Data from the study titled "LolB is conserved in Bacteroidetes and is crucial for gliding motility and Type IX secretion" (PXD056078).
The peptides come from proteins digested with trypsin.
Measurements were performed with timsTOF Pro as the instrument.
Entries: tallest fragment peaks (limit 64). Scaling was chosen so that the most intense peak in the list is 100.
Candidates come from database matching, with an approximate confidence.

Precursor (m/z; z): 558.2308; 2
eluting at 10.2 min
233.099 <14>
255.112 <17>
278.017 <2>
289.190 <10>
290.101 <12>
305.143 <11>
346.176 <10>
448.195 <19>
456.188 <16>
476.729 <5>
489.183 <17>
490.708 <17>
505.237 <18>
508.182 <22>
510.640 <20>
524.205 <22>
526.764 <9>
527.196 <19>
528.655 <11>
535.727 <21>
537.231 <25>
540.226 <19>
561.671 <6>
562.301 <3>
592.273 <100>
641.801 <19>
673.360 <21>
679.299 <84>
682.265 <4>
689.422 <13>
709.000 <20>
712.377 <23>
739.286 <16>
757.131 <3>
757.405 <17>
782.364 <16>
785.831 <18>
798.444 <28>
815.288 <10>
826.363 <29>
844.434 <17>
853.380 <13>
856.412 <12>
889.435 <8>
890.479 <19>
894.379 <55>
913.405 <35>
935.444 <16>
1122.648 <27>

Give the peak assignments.
ion	m/z
b3	290.10
y8-H2O++	448.20
y4	505.24
b5	524.21
y5	592.27
y6	679.30
y7	826.36
y8	913.41

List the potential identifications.
SDSFSSSENR
Match probability: 0.99

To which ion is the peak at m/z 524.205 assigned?
The ion b5 gives the peak at m/z 524.205; it corresponds to the first 5 residues (SDSFS), charge 1+.

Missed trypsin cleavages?
The peptide contains none.

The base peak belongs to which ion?
mz=592.273; ion=y5; description=the last 5 residues (SSENR), charge 1+